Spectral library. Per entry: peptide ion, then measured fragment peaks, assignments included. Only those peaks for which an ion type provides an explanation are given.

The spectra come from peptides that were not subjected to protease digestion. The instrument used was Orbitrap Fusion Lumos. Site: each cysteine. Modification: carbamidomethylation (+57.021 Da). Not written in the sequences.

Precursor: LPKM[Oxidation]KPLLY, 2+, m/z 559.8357
136.076:7.92 [immonium Y]
182.081:5.92 [y1]
183.148:5.94 [a2]
211.143:4.12 [b2]
226.155:4.75 [internal PK]
295.165:4.53 [y2]
339.238:1.94 [b3]
505.302:3.65 [y4]
614.367:3.69 [b5]
633.397:2.54 [y5]
711.418:4.21 [b6]
716.436:2.87 [y6-CH4SO]
760.507:4.55 [b7-CH4SO]
780.429:4.86 [y6]
796.507:8.23 [a7]
824.503:59.57 [b7]
873.590:2.15 [b8-CH4SO]
908.522:26.42 [y7]
937.586:23.54 [b8]
941.578:16.05 [y8-CH4SO]
1005.575:100.00 [y8]
How sure: 0.99

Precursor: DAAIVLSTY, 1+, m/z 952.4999
136.075:21.58 [immonium Y]
157.133:5.04 [internal AI-CO]
159.076:7.73 [a2]
173.128:5.31 [internal LS-CO]
182.080:3.13 [y1]
185.128:6.64 [internal AI]
185.164:7.07 [internal IV-CO]
187.071:22.74 [b2]
189.086:4.94 [internal ST]
201.123:5.82 [internal LS]
213.159:8.97 [internal IV]
256.164:4.83 [internal AAI]
258.107:100.00 [b3]
265.117:4.22 [y2-H2O]
283.127:5.21 [y2]
284.196:3.66 [internal AIV]
343.196:18.13 [a4]
371.191:78.81 [b4]
442.264:7.52 [a5]
470.259:29.20 [b5]
583.343:2.34 [b6]
How sure: 0.99